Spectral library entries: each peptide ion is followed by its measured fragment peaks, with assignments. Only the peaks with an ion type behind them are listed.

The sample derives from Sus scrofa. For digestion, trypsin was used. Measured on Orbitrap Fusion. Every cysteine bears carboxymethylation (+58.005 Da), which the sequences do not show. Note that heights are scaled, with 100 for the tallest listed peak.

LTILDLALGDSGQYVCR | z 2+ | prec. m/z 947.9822
175.1187 : 9 <y1>
197.1287 : 5 <b2-H2O>
215.1381 : 6 <b2>
310.2127 : 26 <b3-H2O>
336.1339 : 11 <y2>
435.1996 : 6 <y3>
443.2495 : 9 <int TILD>
538.3219 : 14 <b5-H2O>
556.3346 : 12 <b5>
598.2647 : 9 <y4>
722.4449 : 10 <b7-H2O>
740.4610 : 13 <b7>
783.3483 : 10 <y6>
870.3818 : 34 <y7>
985.4048 : 21 <y8>
1042.4270 : 100 <y9>
1155.5120 : 47 <y10>
1226.5521 : 38 <y11>
1339.6299 : 18 <y12>
1454.6395 : 14 <y13>
Estimated probability: 0.99

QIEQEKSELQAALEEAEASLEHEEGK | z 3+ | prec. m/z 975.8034
204.1346 : 11 <y2>
214.1551 : 13 <a2>
242.1500 : 8 <b2>
243.1344 : 5 <int IE>
258.1094 : 4 <int EQ>
333.1781 : 6 <y3>
371.1931 : 8 <b3>
372.1797 : 4 <int LEE>
443.2141 : 4 <int ALEE>
462.2211 : 8 <y4>
500.2436 : 4 <y9++>
564.7647 : 3 <y10++>
598.7973 : 6 <b10-NH3++>
599.2834 : 22 <y5>
607.3085 : 6 <b10++>
610.2855 : 4 <b5-H2O>
611.2729 : 6 <b5-NH3>
628.2957 : 6 <b5>
633.8214 : 5 <b11-H2O++>
634.3167 : 17 <b11-NH3++>
642.8287 : 18 <b11++>
669.3423 : 12 <b12-H2O++>
669.8372 : 20 <b12-NH3++>
678.3463 : 23 <b12++>
725.8784 : 4 <b13-H2O++>
726.3796 : 6 <b13-NH3++>
728.3242 : 16 <y6>
734.8833 : 6 <b13++>
735.3901 : 7 <b13++ iso1>
785.8675 : 7 <y14++>
790.4028 : 5 <b14-H2O++>
790.9015 : 5 <b14-NH3++>
799.4105 : 9 <b14++>
821.3850 : 5 <y15++>
826.3954 : 4 <b7-NH3>
841.4099 : 14 <y7>
854.9244 : 5 <b15-H2O++>
855.4229 : 7 <b15-NH3++>
856.9060 : 4 <y16++>
857.4141 : 5 <y16++ iso1>
863.9360 : 6 <b15++>
890.4379 : 4 <b16-H2O++>
890.9471 : 6 <b16-H2O++ iso1>
895.4286 : 3 <y24+++>
895.7596 : 7 <y24+++ iso1>
899.4474 : 5 <b16++>
928.4397 : 38 <y8>
954.9620 : 3 <b17-H2O++>
969.8023 : 36 <precursor-H2O+++>
970.1358 : 100 <precursor-NH3+++>
972.4659 : 6 <b8>
977.4692 : 3 <y18++>
981.4605 : 3 <y9-H2O>
999.4780 : 39 <y9>
1068.5261 : 6 <b9-NH3>
1110.5138 : 5 <y10-H2O>
1128.5192 : 35 <y10>
1149.5604 : 7 <y21++>
1181.5510 : 4 <y11-H2O>
1196.5813 : 5 <b10-NH3>
1199.5571 : 37 <y11>
1213.6129 : 6 <b10>
1214.0811 : 4 <y22++>
1214.5854 : 8 <y22++ iso1>
1224.0875 : 4 <b22-NH3++>
1232.5934 : 3 <b22++>
1267.6245 : 6 <b11-NH3>
1269.6106 : 5 <y23-NH3++>
1278.1224 : 4 <y23++>
1284.6423 : 6 <b11>
1288.6113 : 5 <b23-NH3++>
1310.5873 : 6 <y12-H2O>
1328.5985 : 28 <y12>
1333.6322 : 3 <y24-H2O++>
1338.6593 : 11 <b12-NH3>
1342.6379 : 10 <y24++>
1343.1351 : 18 <y24++ iso1>
1353.1283 : 6 <b24-NH3++>
1355.6768 : 9 <b12>
1439.6293 : 7 <y13-H2O>
1451.7295 : 4 <b13-NH3>
1457.6420 : 31 <y13>
1468.7566 : 5 <b13>
1570.7225 : 13 <y14>
1641.7666 : 6 <y15>
Estimated probability: 0.99

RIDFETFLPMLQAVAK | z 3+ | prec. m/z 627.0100
218.1499 : 2 <y2>
313.1886 : 2 <int LQA>
342.1832 : 4 <int LPM>
372.6890 : 5 <b6-H2O++>
385.2208 : 5 <b3>
388.2556 : 4 <y4>
429.2496 : 42 <y8++>
446.2228 : 4 <b7-H2O++>
470.2430 : 4 <int PMLQ>
485.7913 : 4 <y9++>
516.3142 : 3 <y5>
541.2798 : 10 <int PMLQA>
629.3987 : 19 <y6>
640.3478 : 10 <int PMLQAV>
661.3320 : 10 <b5>
744.3676 : 27 <b6-H2O>
760.4356 : 13 <y7>
762.3784 : 28 <b6>
857.4905 : 100 <y8>
881.4543 : 11 <a7>
891.4348 : 6 <b7-H2O>
892.4182 : 3 <b7-NH3>
909.4453 : 80 <b7>
970.5751 : 6 <y9>
994.5342 : 13 <a8>
1022.5275 : 32 <b8>
Estimated probability: 0.99

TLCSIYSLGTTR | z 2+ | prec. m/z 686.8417
136.0756 : 23 <immonium Y>
187.1441 : 87 <a2>
215.1388 : 41 <b2>
434.2354 : 20 <y4>
634.3533 : 33 <y6>
797.4168 : 100 <y7>
910.5009 : 29 <y8>
997.5349 : 46 <y9>
1158.5471 : 90 <y10>
Estimated probability: 0.99

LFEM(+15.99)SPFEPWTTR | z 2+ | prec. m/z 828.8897
157.0975 : 3 <int SP-CO>
175.1187 : 5 <y1>
185.0911 : 4 <int SP>
203.1024 : 5 <int TT>
233.1642 : 28 <a2>
249.1233 : 11 <int FE-CO>
259.0732 : 5 <int EM(+15.99)-H2O>
259.1074 : 3 <int FE-H2O>
261.1591 : 16 <b2>
276.1636 : 6 <y2>
277.0846 : 8 <int EM(+15.99)>
277.1184 : 9 <int FE>
346.1041 : 7 <int EM(+15.99)S-H2O>
364.1159 : 3 <int EM(+15.99)S>
377.2148 : 6 <y3>
390.2012 : 11 <b3>
424.1539 : 4 <int FEM(+15.99)>
461.2015 : 4 <int SPFE>
517.2589 : 11 <y8++>
537.2348 : 6 <b4>
551.7653 : 4 <y9-H2O++>
560.7722 : 4 <y9++>
624.2672 : 3 <b5>
660.3470 : 68 <y5>
789.3878 : 15 <y6>
936.4558 : 11 <y7>
1033.5101 : 100 <y8>
1102.5247 : 5 <y9-H2O>
1120.5419 : 43 <y9>
1203.5807 : 5 <y10-CH4SO>
1267.5790 : 16 <y10>
1396.6061 : 9 <y11>
Estimated probability: 0.99